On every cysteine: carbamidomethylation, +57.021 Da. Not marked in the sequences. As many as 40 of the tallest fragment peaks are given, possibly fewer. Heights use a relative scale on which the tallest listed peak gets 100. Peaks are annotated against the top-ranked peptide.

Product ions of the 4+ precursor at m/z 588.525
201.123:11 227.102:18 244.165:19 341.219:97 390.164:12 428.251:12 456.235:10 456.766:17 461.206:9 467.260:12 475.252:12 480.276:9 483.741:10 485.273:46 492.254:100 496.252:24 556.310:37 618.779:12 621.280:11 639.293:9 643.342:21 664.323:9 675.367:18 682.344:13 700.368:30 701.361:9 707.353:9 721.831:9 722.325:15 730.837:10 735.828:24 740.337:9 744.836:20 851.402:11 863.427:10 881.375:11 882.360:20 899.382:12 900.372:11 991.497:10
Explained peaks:
201.123,a2
227.102,int. PE
244.165,y2
341.219,y3
390.164,int. PEY
428.251,y4
461.206,int. PEYA
467.260,y5-H2O
485.273,y5
556.310,y6
618.779,b10-H2O(2+)
621.280,b5-H2O
639.293,b5
643.342,y7
700.368,y8
722.325,b6-H2O
735.828,b12-H2O(2+)
740.337,b6
744.836,b12(2+)
863.427,y9
882.360,b7-H2O
900.372,b7
Possible peptides:
* EVCHITCKPEYAYGSAGSPPK [almost certain]
Elemental formula: C102H155N27O33S2
Source protein: Peptidyl-prolyl cis-trans isomerase FKBP4 (FKBP4, Q02790)
Protein's organism: Homo sapiens
Observed mass: 2350.071 Da

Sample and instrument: The sample was prepared from Homo sapiens. Fragmentation | HCD.